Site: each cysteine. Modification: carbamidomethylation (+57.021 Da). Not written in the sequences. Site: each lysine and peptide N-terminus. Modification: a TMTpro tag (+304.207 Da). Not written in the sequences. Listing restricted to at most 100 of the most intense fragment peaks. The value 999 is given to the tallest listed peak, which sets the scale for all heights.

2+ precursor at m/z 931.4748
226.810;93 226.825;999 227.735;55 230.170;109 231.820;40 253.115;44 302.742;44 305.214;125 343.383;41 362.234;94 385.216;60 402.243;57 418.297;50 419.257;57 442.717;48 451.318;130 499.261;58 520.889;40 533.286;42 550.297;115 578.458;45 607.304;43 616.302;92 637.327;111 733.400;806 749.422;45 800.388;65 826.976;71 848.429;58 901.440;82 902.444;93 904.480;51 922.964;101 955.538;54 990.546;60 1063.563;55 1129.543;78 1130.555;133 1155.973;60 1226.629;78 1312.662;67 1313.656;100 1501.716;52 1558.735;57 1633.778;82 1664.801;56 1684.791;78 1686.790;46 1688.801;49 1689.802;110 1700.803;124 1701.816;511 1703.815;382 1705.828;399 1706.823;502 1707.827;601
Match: GGMSYTIDTVMNLR [99%]
PTMs: only the fixed ones; Molecular formula: C73[13C]7H133N19[15N]2O25S2; Calculated monoisotopic mass: 1860.9398 Da; Precursor mass error: -2.6 ppm; Residues the ladder does not order: T9-V10, N12-R14
Assigned peaks: tag ion at 305.214, b1 at 362.234, y3-NH3 at 385.216, y3 at 402.243, b2 at 419.257, y4 at 533.286, b3 at 550.297, b4 at 637.327, y6 at 733.400, b5 at 800.388, y7 at 848.429, b6 at 901.440, b6 M+1 at 902.444, precursor-NH3 2+ at 922.964, b8 at 1129.543, y11 at 1312.662, y11 M+1 at 1313.656

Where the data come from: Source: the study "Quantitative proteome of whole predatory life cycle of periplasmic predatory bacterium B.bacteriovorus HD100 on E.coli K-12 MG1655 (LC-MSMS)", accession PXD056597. The material is from Bdellovibrio bacteriovorus HD100. Experimental condition: strain: HD100 and K-12 MG1655; material: cell pellet; genotype: wild type; medium: Ca/HEPES buffer. Protease for the digest: trypsin. Note that the instrument was Orbitrap Fusion Lumos.